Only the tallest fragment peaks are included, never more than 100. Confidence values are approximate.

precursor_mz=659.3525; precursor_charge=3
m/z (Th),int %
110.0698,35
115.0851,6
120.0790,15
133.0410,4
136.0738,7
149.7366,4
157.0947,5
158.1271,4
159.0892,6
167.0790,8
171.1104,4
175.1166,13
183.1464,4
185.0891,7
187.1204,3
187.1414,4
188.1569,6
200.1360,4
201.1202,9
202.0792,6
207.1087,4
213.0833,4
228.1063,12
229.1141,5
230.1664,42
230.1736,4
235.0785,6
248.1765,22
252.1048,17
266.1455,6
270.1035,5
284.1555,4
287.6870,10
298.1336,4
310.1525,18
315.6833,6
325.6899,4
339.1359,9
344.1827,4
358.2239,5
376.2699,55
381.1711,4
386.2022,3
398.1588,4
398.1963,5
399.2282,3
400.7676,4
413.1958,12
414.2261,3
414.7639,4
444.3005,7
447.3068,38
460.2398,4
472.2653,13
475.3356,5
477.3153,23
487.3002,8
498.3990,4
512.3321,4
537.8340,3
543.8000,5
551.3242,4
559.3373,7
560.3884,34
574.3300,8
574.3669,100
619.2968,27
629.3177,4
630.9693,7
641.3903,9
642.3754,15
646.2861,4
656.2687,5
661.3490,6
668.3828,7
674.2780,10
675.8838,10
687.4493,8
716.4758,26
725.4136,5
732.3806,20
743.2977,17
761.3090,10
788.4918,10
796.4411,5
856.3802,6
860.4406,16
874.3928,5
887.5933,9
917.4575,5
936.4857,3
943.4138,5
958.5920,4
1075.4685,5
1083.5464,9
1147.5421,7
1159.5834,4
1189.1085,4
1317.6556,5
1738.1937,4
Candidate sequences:
  NHSTSFSLSNLTLPTK[TMT6plex] [0.99]
Chemical formula: C84[13C]4H143N22[15N]O28; Calculated monoisotopic mass: 1975.0577 Da; Cleavages seen: 12 of 15; Source protein: MAP kinase-activating death domain protein (Madd, Q80U28); Position in protein: 855-870; Protein's organism: Mus musculus; Residues whose order the peaks leave open: N1-H2, T4-S5, S9-N10
Identified fragments: imm(H) (110.0698), imm(F) (120.0790), tag ion (230.1664), b2-NH3+ (235.0785), b2+ (252.1048), y3++ (287.6870), b3+ (339.1359), y1+ (376.2699), y2+ (477.3153), y3+ (574.3669), a6+ (646.2861), b6-H2O+ (656.2687), b6+ (674.2780), y4+ (687.4493), y11++ (725.4136), b7-H2O+ (743.2977), b7+ (761.3090), y5+ (788.4918), b8-H2O+ (856.3802), b8+ (874.3928), b9-H2O+ (943.4138), b10+ (1075.4685)

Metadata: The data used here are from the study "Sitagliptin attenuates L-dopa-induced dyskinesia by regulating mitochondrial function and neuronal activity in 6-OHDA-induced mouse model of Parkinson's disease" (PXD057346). The sample was sourced from Mus musculus. Recorded for this sample: run type: fraction series; material: striatum; mixed conditions: vehicle + L-dopa and sitagliptin + L-dopa; fraction: fraction 11. enzyme=trypsin. Instrument used: Orbitrap Exploris 240. Fragmentation used: HCD.